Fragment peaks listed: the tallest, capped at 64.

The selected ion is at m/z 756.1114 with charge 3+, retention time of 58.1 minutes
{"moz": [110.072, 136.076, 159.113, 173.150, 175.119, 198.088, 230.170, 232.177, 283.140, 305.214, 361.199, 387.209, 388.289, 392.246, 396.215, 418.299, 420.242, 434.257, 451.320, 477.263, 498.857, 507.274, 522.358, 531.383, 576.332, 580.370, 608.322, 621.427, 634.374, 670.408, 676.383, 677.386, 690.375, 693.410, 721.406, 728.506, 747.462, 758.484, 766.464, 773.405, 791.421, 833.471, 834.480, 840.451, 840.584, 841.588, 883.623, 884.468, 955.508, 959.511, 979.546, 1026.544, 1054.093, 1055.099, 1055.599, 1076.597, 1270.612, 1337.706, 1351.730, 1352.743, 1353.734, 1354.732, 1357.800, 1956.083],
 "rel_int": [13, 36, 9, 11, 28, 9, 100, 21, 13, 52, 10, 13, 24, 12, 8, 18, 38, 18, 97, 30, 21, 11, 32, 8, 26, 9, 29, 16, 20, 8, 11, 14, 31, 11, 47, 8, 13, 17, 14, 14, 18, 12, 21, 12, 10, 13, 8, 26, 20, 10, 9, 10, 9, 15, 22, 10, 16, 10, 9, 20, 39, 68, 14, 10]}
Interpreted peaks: {"451.320": "y(1) +K(+304.21)", "883.623": "y(2) +K(+304.21)", "498.857": "y(3)++ +L", "420.242": "b(1) +(+304.21)-D", "507.274": "b(2) +S", "608.322": "b(3) +T", "721.406": "b(4) +L", "884.468": "b(5) +Y", "955.508": "b(6) +A", "1026.544": "b(7) +A", "1270.612": "b(9) +ED", "392.246": "a(1)", "693.410": "a(4)", "136.076": "imm(Y)", "305.214": "intact tag"}
Peptide: (+304.21)-DSTLYAAEDLK(+304.21)K(+304.21)
Chance of being right: 99%
PTMs: a TMTpro tag on the N-terminus, a TMTpro tag on K11 and a TMTpro tag on K12; Chemical formula: C83[13C]21H171N17[15N]6O31; Mass error: +3.8 ppm; Intensity explained: 33%; Backbone bonds with an ion: 10 of 11; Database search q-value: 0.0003; Measured neutral mass: 2265.312 Da; Order not fixed by the main ion series: E8-D9

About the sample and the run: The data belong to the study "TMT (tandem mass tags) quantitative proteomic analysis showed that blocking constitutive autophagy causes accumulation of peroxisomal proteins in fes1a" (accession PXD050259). The sample under study is from Arabidopsis thaliana. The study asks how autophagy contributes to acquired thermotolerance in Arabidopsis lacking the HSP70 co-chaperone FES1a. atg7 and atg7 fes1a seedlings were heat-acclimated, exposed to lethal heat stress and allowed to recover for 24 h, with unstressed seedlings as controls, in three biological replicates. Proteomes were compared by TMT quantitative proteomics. Conditions of this sample: material: seedlings; medium: MS solid medium. Digest: trypsin. Spectra were acquired by HCD fragmentation; the instrument was Q Exactive HF.